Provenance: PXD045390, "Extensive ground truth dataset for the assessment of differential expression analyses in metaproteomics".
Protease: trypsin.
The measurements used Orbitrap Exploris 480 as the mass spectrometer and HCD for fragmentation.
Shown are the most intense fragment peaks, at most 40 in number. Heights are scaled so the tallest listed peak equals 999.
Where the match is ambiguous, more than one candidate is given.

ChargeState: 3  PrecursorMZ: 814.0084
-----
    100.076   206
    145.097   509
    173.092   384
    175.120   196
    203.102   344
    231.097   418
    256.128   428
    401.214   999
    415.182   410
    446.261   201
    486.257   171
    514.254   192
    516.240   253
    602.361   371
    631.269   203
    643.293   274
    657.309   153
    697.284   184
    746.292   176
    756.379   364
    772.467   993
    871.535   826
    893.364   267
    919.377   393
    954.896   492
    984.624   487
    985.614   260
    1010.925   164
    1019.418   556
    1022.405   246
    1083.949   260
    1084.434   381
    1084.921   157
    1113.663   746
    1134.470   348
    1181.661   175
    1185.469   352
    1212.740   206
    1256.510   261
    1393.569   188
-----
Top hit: ATTEEASEVEHAYEFDDDPER
Posterior probability: 0.99
Theoretical neutral mass: 2438.9986 Da
Mass error: +1.9 ppm
Explained intensity: 53%
Backbone bonds with an ion: 15 of 20
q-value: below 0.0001
Observed mass: 2439.003 Da
Order not fixed by the main ion series: A1-T2, S7-E10, P19-E20
Peak assignments:
ion	m/z
y1	175.120
y3	401.214
y4	516.240
y5	631.269
y6	746.292
y7	893.364
y8	1022.405
y9	1185.469
y10	1256.510
y11	1393.569
y11^2	697.284
y15^2	919.377
y16^2	954.896
y17^2	1019.418
y18^2	1083.949
y19^2	1134.470
b2	173.092
b3-H2O	256.128
a2	145.097
int. TT	203.102
int. TE	231.097
Probably co-isolated: VGEEVEIVGIRPTTK, 2+, precursor 813.95. Ions: b4 415.182, y4 446.261, b5 514.254, y5 602.361, b6 643.293, b7 756.379, y7 772.467, y8 871.535, y9 984.624, y10 1113.663